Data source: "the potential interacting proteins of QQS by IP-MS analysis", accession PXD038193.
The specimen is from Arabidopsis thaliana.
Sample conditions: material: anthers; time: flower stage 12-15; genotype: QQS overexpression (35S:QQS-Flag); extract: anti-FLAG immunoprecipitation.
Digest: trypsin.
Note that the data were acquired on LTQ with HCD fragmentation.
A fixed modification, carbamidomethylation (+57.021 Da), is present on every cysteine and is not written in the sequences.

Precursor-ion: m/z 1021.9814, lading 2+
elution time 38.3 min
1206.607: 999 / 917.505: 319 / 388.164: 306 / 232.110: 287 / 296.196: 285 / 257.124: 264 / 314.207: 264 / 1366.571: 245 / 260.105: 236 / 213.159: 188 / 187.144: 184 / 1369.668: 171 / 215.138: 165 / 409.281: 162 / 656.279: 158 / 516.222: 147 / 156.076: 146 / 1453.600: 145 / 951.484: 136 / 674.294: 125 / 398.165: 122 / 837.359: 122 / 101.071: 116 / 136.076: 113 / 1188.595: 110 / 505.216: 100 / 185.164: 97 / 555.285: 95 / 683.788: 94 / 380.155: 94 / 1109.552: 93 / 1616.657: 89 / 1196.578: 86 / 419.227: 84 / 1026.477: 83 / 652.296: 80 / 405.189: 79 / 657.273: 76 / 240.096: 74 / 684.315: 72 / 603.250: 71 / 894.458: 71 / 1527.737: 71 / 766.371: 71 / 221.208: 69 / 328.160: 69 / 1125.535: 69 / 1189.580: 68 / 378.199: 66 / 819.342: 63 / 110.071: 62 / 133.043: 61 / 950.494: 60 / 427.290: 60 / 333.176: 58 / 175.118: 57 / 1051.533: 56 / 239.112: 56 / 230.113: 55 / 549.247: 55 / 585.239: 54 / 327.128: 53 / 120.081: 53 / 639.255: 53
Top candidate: VITIYSPSDETNAFGDGEK
How sure: 99%
Modifications: none | Bonds covered: 7 of 18 | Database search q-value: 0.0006 | Observed mass: 2041.948 Da | Order not shown by the fragments: V1-I2, P7-A13, F14-D16, G17-K19
Peak assignments: {"296.196": "b_3-H2O", "314.207": "b_3", "1366.571": "y_13", "213.159": "b_2", "409.281": "b_4-H2O", "1453.600": "y_14", "136.076": "imm. Y", "185.164": "a_2", "683.788": "y_13^2", "1616.657": "y_15", "652.296": "y_6", "378.199": "internal-TIY", "427.290": "b_4", "333.176": "y_3", "120.081": "imm. F"}